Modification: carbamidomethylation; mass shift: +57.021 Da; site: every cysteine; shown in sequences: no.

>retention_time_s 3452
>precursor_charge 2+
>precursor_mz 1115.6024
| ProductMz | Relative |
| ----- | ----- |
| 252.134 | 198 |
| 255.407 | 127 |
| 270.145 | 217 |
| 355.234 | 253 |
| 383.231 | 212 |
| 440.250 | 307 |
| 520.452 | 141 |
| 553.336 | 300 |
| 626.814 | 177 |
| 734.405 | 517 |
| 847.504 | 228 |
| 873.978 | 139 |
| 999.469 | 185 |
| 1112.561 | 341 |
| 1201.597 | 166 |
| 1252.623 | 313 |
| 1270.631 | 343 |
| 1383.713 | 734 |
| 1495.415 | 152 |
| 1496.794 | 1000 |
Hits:
- TSSSDHLSLALSAIIPTAIGIY - low, 60%
Neutral mass: 2229.190 Da
Annotation: 252.134: int PTA-H2O; 270.145: int PTA; 355.234: int AIGI; 383.231: int IPTA; 440.250: int PTAIG; 553.336: int PTAIGI; 626.814: b13-H2O++; 734.405: y7; 847.504: y8; 999.469: b10; 1112.561: b11; 1252.623: b13-H2O; 1270.631: b13; 1383.713: b14; 1496.794: b15

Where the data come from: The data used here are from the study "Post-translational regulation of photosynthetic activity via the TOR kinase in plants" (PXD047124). Taxon: Nicotiana benthamiana. Sample details: material: leaf; treatment: biotin labelling; extract: streptavidin enrichment of biotinylated proteins. Proteolytic enzyme: trypsin. Spectra were acquired by HCD fragmentation; the instrument was Q Exactive.